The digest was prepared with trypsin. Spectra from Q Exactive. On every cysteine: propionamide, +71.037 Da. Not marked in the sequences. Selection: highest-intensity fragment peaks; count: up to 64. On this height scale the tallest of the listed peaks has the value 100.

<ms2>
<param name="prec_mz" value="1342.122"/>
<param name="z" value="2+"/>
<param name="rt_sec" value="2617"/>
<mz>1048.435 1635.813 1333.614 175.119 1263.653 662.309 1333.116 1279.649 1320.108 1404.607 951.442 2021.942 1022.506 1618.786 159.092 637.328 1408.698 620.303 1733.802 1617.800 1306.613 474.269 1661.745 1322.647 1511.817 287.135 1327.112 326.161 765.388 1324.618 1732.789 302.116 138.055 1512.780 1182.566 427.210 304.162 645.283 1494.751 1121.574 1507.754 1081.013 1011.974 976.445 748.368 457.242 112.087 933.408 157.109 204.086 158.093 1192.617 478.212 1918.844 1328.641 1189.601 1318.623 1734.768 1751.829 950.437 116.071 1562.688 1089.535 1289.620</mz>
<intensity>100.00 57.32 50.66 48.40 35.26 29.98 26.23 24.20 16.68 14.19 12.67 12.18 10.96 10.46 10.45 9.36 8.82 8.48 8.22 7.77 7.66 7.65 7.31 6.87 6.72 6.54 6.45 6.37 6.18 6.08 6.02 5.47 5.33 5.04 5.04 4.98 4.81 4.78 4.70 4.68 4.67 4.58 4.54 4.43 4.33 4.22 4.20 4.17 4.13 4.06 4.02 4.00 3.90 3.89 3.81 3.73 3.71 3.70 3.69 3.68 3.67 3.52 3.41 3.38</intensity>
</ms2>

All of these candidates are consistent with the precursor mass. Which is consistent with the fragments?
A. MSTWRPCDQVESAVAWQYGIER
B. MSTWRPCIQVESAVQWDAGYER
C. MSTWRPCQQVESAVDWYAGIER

The answer is A. How many b and y ions match? 22 for A, 7 for B and 9 for C.

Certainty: confident, 99%
Explained peaks:
  1048.435 b8
  1635.813 y14
  1333.614 prec-NH3(2+)
  175.119 y1
  662.309 b5
  1333.116 prec-H2O(2+)
  1279.649 y11
  1404.607 b11
  2021.942 y17
  1022.506 y8
  1618.786 y14-NH3
  159.092 W immonium
  637.328 y5
  1408.698 y12
  620.303 y5-NH3
  1733.802 y15-NH3
  1617.800 y14-H2O
  474.269 y4
  1661.745 b14
  287.135 y2-NH3
  765.388 y6
  1732.789 b15
  302.116 b3-H2O
  1182.566 y19(2+)
  304.162 y2
  645.283 b5-NH3
  1121.574 y9
  1507.754 y13
  1081.013 y18-NH3(2+)
  748.368 y6-NH3
  457.242 y4-NH3
  112.087 R-NH3 immonium
  933.408 b7
  157.109 y1-H2O
  158.093 y1-NH3
  1192.617 y10
  478.212 int. WQY
  1918.844 b16
  1562.688 b13